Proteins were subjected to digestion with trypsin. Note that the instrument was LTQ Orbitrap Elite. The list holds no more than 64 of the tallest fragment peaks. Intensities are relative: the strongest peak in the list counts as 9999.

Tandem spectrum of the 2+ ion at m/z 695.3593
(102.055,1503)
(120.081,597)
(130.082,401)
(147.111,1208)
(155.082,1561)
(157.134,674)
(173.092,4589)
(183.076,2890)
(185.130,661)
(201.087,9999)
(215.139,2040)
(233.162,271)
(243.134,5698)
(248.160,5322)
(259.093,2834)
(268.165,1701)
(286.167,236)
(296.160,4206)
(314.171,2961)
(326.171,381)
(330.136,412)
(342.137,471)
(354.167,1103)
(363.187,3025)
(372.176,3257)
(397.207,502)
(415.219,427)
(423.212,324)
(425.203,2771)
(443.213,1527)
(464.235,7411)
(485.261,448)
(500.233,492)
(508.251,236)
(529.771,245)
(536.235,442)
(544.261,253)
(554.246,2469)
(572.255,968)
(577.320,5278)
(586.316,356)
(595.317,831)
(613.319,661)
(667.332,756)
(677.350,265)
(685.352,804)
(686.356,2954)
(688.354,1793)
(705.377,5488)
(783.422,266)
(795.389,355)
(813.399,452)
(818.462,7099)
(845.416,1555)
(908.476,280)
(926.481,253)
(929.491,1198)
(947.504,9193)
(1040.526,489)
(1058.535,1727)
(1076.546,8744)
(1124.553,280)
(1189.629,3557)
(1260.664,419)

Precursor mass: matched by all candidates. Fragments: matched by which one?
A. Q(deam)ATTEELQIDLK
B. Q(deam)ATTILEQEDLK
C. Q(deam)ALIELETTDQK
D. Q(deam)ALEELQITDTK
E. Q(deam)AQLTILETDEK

D.

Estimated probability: 99%
Assignments: [(102.055, "a(1)"), (147.111, "y(1)"), (157.134, "int(AL-CO)"), (173.092, "a(2)"), (183.076, "b(2)-H2O"), (185.130, "int(AL)"), (201.087, "b(2)"), (215.139, "int(IT)"), (243.134, "int(LE)"), (248.160, "y(2)"), (259.093, "int(EE)"), (296.160, "b(3)-H2O"), (314.171, "b(3)"), (354.167, "int(LEE-H2O)"), (363.187, "y(3)"), (372.176, "int(LEE)"), (415.219, "a(4)"), (425.203, "b(4)-H2O"), (443.213, "b(4)"), (464.235, "y(4)"), (485.261, "int(LEEL)"), (500.233, "int(EELQ)"), (529.771, "y(9)-H2O++"), (544.261, "a(5)"), (554.246, "b(5)-H2O"), (572.255, "b(5)"), (577.320, "y(5)"), (586.316, "y(10)-H2O++"), (595.317, "y(10)++"), (667.332, "b(6)-H2O"), (686.356, "p-H2O++"), (688.354, "y(6)-NH3"), (705.377, "y(6)"), (795.389, "b(7)-H2O"), (813.399, "b(7)"), (818.462, "y(7)"), (908.476, "b(8)-H2O"), (926.481, "b(8)"), (929.491, "y(8)-H2O"), (947.504, "y(8)"), (1058.535, "y(9)-H2O"), (1076.546, "y(9)"), (1124.553, "b(10)-H2O"), (1189.629, "y(10)"), (1260.664, "y(11)")]